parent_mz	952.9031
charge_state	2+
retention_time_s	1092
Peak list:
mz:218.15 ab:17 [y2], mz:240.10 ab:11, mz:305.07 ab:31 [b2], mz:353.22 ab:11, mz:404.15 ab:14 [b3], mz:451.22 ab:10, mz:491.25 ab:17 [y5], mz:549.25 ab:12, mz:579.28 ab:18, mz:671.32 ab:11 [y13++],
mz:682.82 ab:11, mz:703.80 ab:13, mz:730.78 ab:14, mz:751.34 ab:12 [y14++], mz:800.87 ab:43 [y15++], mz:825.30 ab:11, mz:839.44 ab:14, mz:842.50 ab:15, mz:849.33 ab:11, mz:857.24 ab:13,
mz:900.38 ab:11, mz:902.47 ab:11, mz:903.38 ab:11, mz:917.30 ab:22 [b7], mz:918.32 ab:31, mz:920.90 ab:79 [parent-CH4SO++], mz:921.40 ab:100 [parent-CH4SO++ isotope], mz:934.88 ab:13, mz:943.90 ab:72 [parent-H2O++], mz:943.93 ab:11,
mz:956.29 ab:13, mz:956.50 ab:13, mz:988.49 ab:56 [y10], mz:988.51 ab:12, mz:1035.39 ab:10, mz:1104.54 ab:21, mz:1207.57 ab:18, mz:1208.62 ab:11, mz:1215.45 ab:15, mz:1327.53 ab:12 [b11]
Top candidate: [+42.0106]-M[+15.9949]DVC[+57.0215]HTDPAELSSGEAK - probable
PTMs: acetylation on the N-terminus, oxidation on M1 and carbamidomethylation on C4
Monoisotopic mass: 1903.7928 Da
Explained intensity: 57%
Cleavages seen: 7 of 16
From protein: Cytohesin-4 (Cyth4, Q80YW0)
Residues: 1-17
Taxon: Mus musculus
Precursor neutral mass: 1903.792 Da
Residues whose order the peaks leave open: M1-D2, H5-D7, P8-L11, S13-E15, A16-K17

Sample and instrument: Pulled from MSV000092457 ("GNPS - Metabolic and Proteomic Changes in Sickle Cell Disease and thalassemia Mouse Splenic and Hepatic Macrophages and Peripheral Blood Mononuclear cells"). The sample originates from Mus musculus. Experimental condition: material: spleen macrophages; health: beta-thalassemia; genotype: Hbbth3/+ (heterozygous beta1/beta2 globin deletion). The proteins were cleaved with trypsin. Source instrument: timsTOF Pro 2.